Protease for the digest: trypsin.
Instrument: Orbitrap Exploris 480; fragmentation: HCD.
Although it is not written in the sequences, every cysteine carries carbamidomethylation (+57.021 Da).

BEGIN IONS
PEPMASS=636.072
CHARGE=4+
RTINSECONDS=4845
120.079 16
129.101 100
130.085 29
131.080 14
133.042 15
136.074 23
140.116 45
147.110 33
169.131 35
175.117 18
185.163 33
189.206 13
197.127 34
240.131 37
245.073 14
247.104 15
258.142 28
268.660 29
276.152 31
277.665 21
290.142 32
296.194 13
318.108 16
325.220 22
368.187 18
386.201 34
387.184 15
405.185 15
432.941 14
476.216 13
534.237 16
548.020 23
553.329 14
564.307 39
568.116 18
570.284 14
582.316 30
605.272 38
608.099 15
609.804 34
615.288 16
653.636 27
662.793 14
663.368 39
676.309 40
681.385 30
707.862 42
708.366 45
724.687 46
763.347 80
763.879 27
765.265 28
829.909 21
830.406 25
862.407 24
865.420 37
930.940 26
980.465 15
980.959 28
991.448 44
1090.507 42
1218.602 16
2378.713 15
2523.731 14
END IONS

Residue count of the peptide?
23 amino acid residues.

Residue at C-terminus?
That is lysine (K).

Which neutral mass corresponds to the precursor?
The m/z less the proton mass (1.00728), all multiplied by 4, is 2540.259 Da.

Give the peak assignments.
* 147.110 = y1+
* 276.152 = y2+
* 534.237 = y4+
* 605.272 = y5+
* 676.309 = y6+
* 763.347 = y7+
* 862.407 = y8+
* 991.448 = y9+
* 1090.507 = y10+
* 1218.602 = y11+
* 609.804 = y11++
* 707.862 = y13++
* 829.909 = y15++
* 865.420 = y16++
* 930.940 = y17++
* 980.465 = y18++
* 258.142 = b2+
* 386.201 = b3+
* 582.316 = b5+
* 681.385 = b6+
* 129.101 = y1-H2O+
* 130.085 = y1-NH3+
* 387.184 = y3-H2O+
* 763.879 = y14-NH3++
* 240.131 = b2-H2O+
* 368.187 = b3-H2O+
* 564.307 = b5-H2O+
* 663.368 = b6-H2O+
* 169.131 = PV-CO internal
* 197.127 = PV internal
* 245.073 = DE internal
* 296.194 = PVV internal
* 318.108 = MAD internal
* 325.220 = PVK internal
* 553.329 = PVKVE internal
* 708.366 = y13++ isotope
* 830.406 = y15++ isotope
* 980.959 = y18++ isotope

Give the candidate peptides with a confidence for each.
* EKQPVVMADEPVKVEVSAAEEEK, 0.99

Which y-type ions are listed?
y1, y2, y4, y5, y6, y7, y8, y9, y10, y11, y13, y15, y16, y17 and y18.

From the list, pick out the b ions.
b2, b3, b5 and b6.

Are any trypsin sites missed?
2 skipped, after K2 and K13.